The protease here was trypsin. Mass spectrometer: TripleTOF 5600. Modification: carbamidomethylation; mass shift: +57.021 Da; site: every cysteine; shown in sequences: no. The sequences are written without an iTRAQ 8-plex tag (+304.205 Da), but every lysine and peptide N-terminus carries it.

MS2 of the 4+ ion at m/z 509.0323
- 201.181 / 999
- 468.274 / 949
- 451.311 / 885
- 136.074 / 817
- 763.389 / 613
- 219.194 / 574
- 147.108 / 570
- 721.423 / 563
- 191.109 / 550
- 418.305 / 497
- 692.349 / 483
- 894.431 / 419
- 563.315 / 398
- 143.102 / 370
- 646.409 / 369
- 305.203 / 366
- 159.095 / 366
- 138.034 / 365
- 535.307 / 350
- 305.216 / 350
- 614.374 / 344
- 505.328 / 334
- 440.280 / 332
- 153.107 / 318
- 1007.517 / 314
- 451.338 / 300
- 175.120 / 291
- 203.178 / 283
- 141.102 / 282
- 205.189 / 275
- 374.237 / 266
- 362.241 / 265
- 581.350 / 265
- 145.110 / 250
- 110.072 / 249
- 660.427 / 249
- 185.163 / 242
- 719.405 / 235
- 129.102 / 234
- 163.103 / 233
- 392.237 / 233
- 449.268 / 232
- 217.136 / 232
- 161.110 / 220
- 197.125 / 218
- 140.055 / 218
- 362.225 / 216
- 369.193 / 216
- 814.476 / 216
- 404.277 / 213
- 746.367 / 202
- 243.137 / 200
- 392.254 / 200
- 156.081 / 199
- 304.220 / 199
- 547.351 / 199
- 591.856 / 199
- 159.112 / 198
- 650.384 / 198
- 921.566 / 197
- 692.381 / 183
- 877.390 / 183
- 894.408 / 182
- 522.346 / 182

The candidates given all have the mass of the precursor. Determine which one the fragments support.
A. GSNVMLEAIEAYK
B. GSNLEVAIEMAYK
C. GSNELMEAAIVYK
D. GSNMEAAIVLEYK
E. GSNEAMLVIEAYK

Candidate E. Matches (b and y ions) = 5 for A, 4 for B, 5 for C, 5 for D and 9 for E.

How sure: high
Fragment matches: Y immonium 136.074 | intact tag 305.216 | b2 449.268 | y1 451.311 | a3 535.307 | b3 563.315 | y2 614.374 | b4 692.349 | b5-17 746.367 | b5 763.389 | y4 814.476 | b6-17 877.390 | b6 894.431 | b7 1007.517